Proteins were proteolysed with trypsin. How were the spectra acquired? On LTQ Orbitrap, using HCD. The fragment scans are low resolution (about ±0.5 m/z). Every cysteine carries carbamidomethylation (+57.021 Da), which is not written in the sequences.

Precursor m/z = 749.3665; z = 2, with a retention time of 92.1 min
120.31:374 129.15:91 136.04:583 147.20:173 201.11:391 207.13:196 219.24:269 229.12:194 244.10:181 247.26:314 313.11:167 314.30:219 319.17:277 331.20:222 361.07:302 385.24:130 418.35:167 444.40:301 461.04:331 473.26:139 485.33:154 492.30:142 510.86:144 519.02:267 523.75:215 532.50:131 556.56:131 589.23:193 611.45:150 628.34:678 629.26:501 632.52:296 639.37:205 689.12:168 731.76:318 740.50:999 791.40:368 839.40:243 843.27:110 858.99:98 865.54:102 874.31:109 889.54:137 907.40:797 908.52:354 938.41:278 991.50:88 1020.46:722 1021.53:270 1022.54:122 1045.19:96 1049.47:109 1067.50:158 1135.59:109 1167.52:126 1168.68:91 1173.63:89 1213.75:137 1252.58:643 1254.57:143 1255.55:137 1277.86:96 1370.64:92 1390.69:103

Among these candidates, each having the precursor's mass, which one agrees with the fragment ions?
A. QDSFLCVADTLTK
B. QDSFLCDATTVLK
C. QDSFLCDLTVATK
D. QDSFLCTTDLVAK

Answer: C (QDSFLCDLTVATK). b and y ions matched: 9 for A, 9 for B, 12 for C and 8 for D.

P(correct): 0.99
What each peak is: {"120.31": "immonium F", "129.15": "y_1-H2O", "147.20": "y_1", "244.10": "b_2", "313.11": "b_3-H2O", "319.17": "y_3", "331.20": "b_3", "418.35": "y_4", "461.04": "b_4-NH3", "510.86": "y_9(2+)", "632.52": "y_6", "740.50": "prec-H2O(2+)", "907.40": "y_8", "908.52": "y_8 iso1", "1020.46": "y_9", "1021.53": "y_9 iso1", "1167.52": "y_10", "1168.68": "y_10 iso1", "1254.57": "y_11", "1255.55": "y_11 iso1"}